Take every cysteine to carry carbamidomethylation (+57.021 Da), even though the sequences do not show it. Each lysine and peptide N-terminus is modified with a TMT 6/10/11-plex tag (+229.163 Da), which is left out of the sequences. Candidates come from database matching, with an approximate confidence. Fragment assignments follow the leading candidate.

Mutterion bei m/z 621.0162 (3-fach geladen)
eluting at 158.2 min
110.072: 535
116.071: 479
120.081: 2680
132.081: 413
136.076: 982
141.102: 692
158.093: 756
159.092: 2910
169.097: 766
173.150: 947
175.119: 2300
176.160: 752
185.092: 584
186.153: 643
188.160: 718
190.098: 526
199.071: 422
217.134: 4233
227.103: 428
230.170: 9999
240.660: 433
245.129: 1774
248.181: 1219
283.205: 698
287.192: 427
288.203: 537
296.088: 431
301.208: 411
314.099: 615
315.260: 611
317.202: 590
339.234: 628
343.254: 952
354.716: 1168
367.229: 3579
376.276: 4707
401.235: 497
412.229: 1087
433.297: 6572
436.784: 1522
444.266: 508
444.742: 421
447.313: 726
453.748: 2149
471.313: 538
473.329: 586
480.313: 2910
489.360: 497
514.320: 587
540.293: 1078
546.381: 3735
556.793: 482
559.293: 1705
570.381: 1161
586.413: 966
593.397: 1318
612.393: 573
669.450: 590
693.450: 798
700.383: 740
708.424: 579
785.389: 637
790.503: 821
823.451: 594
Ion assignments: tag ion 230.170; y2 433.297; y1 376.276; internal PF-CO 217.134; y3 546.381; b1 367.229; b2 480.313; imm. F 120.081; b6-H2O²⁺ 453.748; internal PF 245.129; b3 593.397; b4²⁺ 354.716; b5²⁺ 412.229; y5 790.503; y4 693.450; a1 339.234; b5 823.451; b4 708.424; imm. H 110.072; b2²⁺ 240.660
Top hit: HLLDDTM[Oxidation]PFLGK (firm, 99%)
Mods: oxidation on M7 | Mass error: +2.5 ppm | Bond coverage: 10 of 11 | Neutral mass: 1860.027 Da | Order taken from the database: T6-M7

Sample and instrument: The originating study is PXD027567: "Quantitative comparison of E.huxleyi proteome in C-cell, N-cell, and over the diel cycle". Source organism: Emiliania huxleyi. Peptides were generated by digestion with trypsin. Fragment spectra were generated by HCD and measured on Q Exactive HF.